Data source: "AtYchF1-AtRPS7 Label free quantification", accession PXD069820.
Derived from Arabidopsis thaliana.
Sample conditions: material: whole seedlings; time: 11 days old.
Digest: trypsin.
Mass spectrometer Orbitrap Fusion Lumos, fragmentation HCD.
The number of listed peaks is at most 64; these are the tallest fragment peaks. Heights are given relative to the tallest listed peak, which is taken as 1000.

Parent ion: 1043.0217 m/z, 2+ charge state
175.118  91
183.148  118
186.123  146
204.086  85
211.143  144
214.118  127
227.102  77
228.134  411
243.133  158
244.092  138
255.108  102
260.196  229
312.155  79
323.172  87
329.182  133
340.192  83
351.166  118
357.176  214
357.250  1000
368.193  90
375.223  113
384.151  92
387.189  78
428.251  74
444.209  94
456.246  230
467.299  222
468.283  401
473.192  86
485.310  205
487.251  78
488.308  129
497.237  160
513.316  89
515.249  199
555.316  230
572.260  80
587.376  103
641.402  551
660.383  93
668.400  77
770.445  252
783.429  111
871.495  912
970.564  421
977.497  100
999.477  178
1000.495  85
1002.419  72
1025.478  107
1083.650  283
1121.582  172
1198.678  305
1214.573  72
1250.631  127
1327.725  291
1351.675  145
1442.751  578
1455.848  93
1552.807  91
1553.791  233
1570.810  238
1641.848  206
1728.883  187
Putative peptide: GGLESAQDEDLVTEGVQPLK
Certainty: confident
PTMs: none
Monoisotopic mass: 2084.0273 Da
Specificity: one end was not made by the enzyme
Order not shown by the fragments: G1-L3, G15-V16, L19-K20
Assigned peaks: 357.250 = y3, 871.495 = y8, 1442.751 = y13, 641.402 = y6, 970.564 = y9, 228.134 = b3, 468.283 = y4-NH3, 1198.678 = y11, 1327.725 = y12, 1083.650 = y10, 770.445 = y7, 1570.810 = y14, 1553.791 = y14-NH3, 260.196 = y2, 467.299 = y4-H2O, 357.176 = b4, 1641.848 = y15, 485.310 = y4, 515.249 = b6, 1728.883 = y16, 497.237 = b6-H2O, 244.092 = int. QD, 329.182 = a4, 977.497 = y18-NH3 2+, 444.209 = b5, 1552.807 = y14-H2O, 473.192 = int. DEDL, 387.189 = int. GLES, 1002.419 = b10, 1214.573 = b12